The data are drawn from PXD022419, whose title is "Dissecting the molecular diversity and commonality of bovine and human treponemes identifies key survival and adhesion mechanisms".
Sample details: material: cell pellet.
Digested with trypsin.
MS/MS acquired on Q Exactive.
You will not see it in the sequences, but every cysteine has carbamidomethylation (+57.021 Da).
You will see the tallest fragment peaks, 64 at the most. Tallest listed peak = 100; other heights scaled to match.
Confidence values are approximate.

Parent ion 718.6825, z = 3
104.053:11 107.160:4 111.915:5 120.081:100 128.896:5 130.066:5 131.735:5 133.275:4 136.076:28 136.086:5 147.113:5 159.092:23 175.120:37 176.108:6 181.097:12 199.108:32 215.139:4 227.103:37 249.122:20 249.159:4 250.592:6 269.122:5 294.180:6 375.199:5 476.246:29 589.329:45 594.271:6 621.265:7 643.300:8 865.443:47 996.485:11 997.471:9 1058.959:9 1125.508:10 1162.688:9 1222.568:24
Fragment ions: 175.120 = y1 +R, 375.199 = y3 +AE, 476.246 = y4 +T, 589.329 = y5 +I, 865.443 = y7 +FE, 996.485 = y8 +M, 1125.508 = y9 +E, 1222.568 = y10 +P, 249.122 = b2 +FT, 621.265 = b5 +GEW, 181.097 = int(PT-H2O), 199.108 = int(PT), 215.139 = int(TL), 227.103 = int(PE), 104.053 = immonium M, 120.081 = immonium F, 159.092 = immonium W
Top hit: FTGEWPTLPEMFEITAER, probability 99%
Modified residues: none | Chemical formula: C99H144N22O30S | Monoisotopic mass: 2153.0139 Da | Error: +5.4 ppm | Matched intensity: 77% | Bond coverage: 10 of 17 | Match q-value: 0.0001 | Measured neutral mass: 2153.026 Da | Order not fixed by the main ion series: F1-T2, G3-W5, P6-L8, F12-E13, A16-E17